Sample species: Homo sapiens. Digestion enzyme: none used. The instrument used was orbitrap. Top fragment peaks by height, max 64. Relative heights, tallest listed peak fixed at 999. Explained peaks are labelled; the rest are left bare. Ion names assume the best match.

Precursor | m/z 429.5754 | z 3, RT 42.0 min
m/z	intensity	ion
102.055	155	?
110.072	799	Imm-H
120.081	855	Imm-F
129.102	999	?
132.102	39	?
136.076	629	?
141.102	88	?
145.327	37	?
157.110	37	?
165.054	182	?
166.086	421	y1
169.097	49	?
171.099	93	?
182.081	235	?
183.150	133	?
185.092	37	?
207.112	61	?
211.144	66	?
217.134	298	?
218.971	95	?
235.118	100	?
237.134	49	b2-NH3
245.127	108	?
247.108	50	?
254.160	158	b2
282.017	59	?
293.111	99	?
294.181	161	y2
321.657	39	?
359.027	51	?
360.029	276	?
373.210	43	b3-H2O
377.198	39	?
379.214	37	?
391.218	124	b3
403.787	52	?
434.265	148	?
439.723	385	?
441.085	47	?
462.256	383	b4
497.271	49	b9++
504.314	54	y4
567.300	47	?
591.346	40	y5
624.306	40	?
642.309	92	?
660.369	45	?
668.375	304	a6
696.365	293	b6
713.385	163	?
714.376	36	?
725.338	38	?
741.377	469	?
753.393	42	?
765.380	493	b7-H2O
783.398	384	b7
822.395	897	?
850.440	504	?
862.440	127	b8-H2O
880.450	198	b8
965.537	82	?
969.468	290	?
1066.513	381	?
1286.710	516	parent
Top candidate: RPHAPHSPIKF
Assignment confidence: 99%
Lower-ranked matches: none close
Modifications: none
Formula: C60H91N19O13
Calculated mass: 1285.7044 Da
Matched intensity: 41%
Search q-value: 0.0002
Source protein: Ephrin-A3 (EFNA3, P52797)
Protein positions: 112-122
Protein's organism: Homo sapiens
Neutral mass: 1285.704 Da